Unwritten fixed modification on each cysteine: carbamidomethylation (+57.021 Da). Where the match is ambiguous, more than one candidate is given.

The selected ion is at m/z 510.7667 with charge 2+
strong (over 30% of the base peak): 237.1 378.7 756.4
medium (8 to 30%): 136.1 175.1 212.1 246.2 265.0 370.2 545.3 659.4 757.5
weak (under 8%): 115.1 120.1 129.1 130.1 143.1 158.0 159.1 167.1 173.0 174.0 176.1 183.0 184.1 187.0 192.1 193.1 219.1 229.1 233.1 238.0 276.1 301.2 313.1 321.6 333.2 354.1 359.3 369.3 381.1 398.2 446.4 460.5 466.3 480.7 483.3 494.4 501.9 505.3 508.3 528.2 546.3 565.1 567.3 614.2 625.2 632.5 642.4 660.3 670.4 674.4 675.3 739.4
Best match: TYPNWLAR (confidence 99%)
Modified residues: none; Molecular formula: C48H69N13O12; Calculated mass: 1019.5189 Da; Bonds covered: 6 of 7
Annotation:
- imm(Y), 136.1
- imm(W), 159.1
- y(1), 175.1
- a(2), 237.1
- y(2), 246.2
- b(2), 265.0
- y(3), 359.3
- y(6)^2, 378.7
- y(4), 545.3
- y(4) isotope, 546.3
- y(5)-NH3, 642.4
- y(5), 659.4
- y(5) isotope, 660.3
- y(6)-NH3, 739.4
- y(6), 756.4
- y(6) isotope, 757.5

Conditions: Species in the dataset: Rhizobium sp. Leaf68 and Sphingomonas sp. Leaf257. The peptides come from proteins digested with trypsin. Tandem mass spectra were obtained on Orbitrap Fusion by means of HCD fragmentation. Fragments were measured at unit resolution, so match them within 0.5 m/z.